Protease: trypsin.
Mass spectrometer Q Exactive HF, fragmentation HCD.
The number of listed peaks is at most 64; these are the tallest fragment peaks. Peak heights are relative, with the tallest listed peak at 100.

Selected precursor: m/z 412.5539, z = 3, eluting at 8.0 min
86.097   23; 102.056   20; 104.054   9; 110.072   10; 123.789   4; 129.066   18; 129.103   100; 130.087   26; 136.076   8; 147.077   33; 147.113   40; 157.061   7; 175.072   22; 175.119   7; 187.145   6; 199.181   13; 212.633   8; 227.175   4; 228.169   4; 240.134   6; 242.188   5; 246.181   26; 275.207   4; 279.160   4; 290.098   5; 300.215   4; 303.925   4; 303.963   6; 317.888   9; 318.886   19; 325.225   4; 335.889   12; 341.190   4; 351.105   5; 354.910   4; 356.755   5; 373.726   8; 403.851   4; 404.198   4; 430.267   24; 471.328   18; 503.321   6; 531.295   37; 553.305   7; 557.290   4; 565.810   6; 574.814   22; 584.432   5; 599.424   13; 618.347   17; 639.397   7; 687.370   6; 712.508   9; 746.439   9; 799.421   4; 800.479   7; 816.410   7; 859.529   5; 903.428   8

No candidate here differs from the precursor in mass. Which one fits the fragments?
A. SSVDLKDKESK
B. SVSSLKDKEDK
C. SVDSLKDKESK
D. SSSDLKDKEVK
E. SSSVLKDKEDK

D
In terms of matched b and y ions, the counts are 4 for A, 2 for B, 2 for C, 11 for D and 4 for E.

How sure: almost certain
Fragment assignments: 86.097 -> imm L/I, 102.056 -> imm E, 129.103 -> y(1)-H2O+, 130.087 -> y(1)-NH3+, 147.077 -> a(2)+, 147.113 -> y(1)+, 157.061 -> b(2)-H2O+, 175.072 -> b(2)+, 228.169 -> y(2)-H2O+, 242.188 -> int(LK), 246.181 -> y(2)+, 290.098 -> int(SSD), 373.726 -> y(6)++, 430.267 -> y(7)++, 503.321 -> y(4)+, 531.295 -> y(9)++, 565.810 -> y(10)-H2O++, 574.814 -> y(10)++, 618.347 -> y(5)+, 746.439 -> y(6)+, 859.529 -> y(7)+